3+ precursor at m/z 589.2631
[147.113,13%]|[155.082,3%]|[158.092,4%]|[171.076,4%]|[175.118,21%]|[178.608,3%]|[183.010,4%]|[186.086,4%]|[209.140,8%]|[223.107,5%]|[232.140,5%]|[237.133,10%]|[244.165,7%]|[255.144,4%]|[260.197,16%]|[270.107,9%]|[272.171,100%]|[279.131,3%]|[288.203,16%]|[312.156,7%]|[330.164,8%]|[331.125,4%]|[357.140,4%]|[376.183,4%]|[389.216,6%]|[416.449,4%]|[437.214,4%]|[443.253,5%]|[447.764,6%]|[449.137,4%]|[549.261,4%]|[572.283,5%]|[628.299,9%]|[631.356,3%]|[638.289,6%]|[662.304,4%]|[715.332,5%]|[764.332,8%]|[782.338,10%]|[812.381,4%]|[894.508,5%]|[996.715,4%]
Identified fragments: {"y1": 175.12, "y2": 272.17, "y6": 628.30, "y7": 715.33, "b2": 237.13, "b4": 437.21, "b7": 638.29, "b9": 782.34, "y1-NH3": 158.09, "y2-NH3": 255.14, "b9-H2O": 764.33, "a2": 209.14, "int GP": 155.08, "int PGD": 270.11, "int PGDS": 357.14}
Peptide: HVEASGGSGPGDSGPSDPR, probability 90%
PTMs: none
Molecular formula: C70H108N24O30
Matched intensity: 57%
Bond coverage: 8 of 18
Protein: Zinc finger CCCH domain-containing protein 4 (ZC3H4, Q9UPT8)
Location: 873-891
Precursor neutral mass: 1764.767 Da

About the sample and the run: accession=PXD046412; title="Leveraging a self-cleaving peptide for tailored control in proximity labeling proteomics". The sample comes from Homo sapiens. The study tests a T2A self-cleaving peptide and a non-cleavable mutant as matched controls for TurboID proximity labeling, so that the protein of interest is present in both experimental and control setups. It is applied to find interactors of the glucocorticoid receptor and the SARS-CoV-2 nucleocapsid and NSP7 proteins in doxycycline-inducible human cells. Sample details: material: cells; extract: streptavidin pull-down of biotinylated proteins. Protease: trypsin. Measurements were performed with Q Exactive HF as the instrument. The peak lists were processed by MaxQuant, which moves fragments of known charge to their 1+ m/z.